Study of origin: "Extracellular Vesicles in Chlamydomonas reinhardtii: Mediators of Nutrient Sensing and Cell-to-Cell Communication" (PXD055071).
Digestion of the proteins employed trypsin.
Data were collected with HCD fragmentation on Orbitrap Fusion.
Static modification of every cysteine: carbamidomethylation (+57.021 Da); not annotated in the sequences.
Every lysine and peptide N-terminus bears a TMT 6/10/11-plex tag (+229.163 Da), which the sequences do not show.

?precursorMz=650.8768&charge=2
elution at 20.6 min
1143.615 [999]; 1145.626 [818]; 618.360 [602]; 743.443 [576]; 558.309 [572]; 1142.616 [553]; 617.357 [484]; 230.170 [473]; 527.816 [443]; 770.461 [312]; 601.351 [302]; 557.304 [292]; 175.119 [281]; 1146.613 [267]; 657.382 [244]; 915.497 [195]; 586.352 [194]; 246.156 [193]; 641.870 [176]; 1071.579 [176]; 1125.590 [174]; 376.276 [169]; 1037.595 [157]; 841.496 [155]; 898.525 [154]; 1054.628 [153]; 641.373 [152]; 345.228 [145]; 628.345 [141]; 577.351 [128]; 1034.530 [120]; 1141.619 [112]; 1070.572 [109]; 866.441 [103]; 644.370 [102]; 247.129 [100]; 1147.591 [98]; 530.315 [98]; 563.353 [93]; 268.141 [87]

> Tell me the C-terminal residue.
E (glutamate).

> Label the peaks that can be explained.
247.13,y2
644.37,y6
743.44,y7
915.50,y9
558.31,b4
657.38,b5
770.46,b6
841.50,b7
898.53,b8
1054.63,b9
527.82,b9^2+
577.35,b10^2+
1037.60,b9-NH3
530.32,a4
641.87,precursor-H2O^2+
230.17,intact tag

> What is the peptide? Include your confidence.
GVGDVLAGRVE [99%]

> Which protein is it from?
Elongation factor Tu, chloroplastic (CHLRE_12g498600v5, A0A2K3D3E1), residues 310 to 320; number of other genes with the same peptide: 2.

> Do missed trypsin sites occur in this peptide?
1; cleavage was missed after R9.

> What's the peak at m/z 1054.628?
The ion observed at m/z 1054.628 is b9. It represents the first 9 residues (GVGDVLAGR), charge 1+.